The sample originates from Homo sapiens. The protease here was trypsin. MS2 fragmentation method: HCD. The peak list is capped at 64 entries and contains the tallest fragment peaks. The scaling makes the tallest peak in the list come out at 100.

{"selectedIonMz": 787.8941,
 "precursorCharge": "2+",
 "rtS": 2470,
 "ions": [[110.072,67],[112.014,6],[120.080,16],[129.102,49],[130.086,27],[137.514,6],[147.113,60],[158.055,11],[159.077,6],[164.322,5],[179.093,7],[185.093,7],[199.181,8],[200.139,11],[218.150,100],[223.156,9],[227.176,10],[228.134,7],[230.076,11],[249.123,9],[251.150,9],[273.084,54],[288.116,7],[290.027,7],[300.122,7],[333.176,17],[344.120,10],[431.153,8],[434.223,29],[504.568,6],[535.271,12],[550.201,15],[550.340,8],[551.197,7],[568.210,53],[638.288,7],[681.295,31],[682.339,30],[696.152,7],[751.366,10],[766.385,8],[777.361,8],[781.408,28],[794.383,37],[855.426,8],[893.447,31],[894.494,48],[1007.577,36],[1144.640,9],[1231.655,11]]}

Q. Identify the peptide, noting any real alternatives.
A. [Carbamyl]-NDASHLLVFTTDAK (0.99)

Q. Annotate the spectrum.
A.
ion	m/z
immonium H	110.072
immonium F	120.080
y1-H2O	129.102
y1-NH3	130.086
y1	147.113
b1	158.055
internal AS	159.077
internal LL-CO	199.181
y2-H2O	200.139
y2	218.150
internal HL-CO	223.156
internal LL	227.176
internal FT	249.123
internal HL	251.150
b2	273.084
y3	333.176
b3	344.120
b4	431.153
y4	434.223
y5	535.271
b5-H2O	550.201
b5	568.210
b6	681.295
y6	682.339
a7	766.385
b7-NH3	777.361
y7	781.408
b7	794.383
b8	893.447
y8	894.494
y9	1007.577
y10	1144.640
y11	1231.655

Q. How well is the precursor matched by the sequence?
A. The theoretical value, m/z 787.8941, yields a relative error of 0.0 ppm.

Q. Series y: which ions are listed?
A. y1, y2, y3, y4, y5, y6, y7, y8, y9, y10 and y11.